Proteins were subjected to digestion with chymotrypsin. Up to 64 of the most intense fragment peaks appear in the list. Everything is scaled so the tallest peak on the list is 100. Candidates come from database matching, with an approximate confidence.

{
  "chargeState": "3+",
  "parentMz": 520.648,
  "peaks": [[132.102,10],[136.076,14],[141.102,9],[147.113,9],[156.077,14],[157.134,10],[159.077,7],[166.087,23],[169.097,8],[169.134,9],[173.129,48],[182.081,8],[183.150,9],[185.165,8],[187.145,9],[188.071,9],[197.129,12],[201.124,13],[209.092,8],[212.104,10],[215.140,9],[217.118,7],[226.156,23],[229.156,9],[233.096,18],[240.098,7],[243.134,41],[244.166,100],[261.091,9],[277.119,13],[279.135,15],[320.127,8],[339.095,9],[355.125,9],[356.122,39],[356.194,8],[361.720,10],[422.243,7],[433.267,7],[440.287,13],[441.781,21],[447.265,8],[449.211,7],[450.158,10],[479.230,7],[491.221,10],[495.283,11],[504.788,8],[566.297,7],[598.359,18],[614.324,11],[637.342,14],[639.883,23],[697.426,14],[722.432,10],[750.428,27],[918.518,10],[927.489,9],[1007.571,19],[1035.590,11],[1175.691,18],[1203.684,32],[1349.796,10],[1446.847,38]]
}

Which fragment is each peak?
[(147.113, "y1 +K"), (244.166, "y2 +P"), (440.287, "y4 +PV"), (598.359, "y6 +SA"), (697.426, "y7 +V"), (639.883, "y13^2+"), (1349.796, "y14 +A"), (1446.847, "y15 +P"), (750.428, "b8"), (226.156, "y2-H2O"), (504.788, "y11-NH3^2+"), (183.150, "a2"), (722.432, "a8")]

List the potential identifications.
IPAPRGTGIVSAPVPK
ID confidence: 99%